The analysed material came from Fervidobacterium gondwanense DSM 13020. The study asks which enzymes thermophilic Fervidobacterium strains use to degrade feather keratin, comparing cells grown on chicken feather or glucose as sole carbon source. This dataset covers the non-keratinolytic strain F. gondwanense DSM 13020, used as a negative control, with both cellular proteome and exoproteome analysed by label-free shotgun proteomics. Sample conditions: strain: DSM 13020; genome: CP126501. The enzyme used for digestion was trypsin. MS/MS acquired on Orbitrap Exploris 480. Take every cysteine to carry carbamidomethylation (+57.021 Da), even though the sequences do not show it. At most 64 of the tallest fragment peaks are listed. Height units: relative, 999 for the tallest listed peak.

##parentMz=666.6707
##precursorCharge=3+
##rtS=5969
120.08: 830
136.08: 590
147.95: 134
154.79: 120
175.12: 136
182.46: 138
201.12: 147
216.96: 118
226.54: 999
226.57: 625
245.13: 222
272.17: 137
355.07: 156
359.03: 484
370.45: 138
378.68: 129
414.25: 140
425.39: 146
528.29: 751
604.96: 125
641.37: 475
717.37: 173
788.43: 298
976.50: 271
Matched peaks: 175.12 [y1 +R], 272.17 [y2 +P], 414.25 [y4 +AA], 528.29 [y5 +N], 641.37 [y6 +I], 976.50 [y9 +GMF], 245.13 [int. PF], 120.08 [Imm-F], 136.08 [Imm-Y]
Possible peptides:
  AAPFMVELYGMFINAAPR	0.90
Chemical formula: C93H140N22O23S2
Explained intensity: 47%
Bonds covered: 6 of 17
Organism: Fervidobacterium gondwanense
Observed mass: 1996.990 Da
Residues whose order the peaks leave open: A1-Y9, G10-F12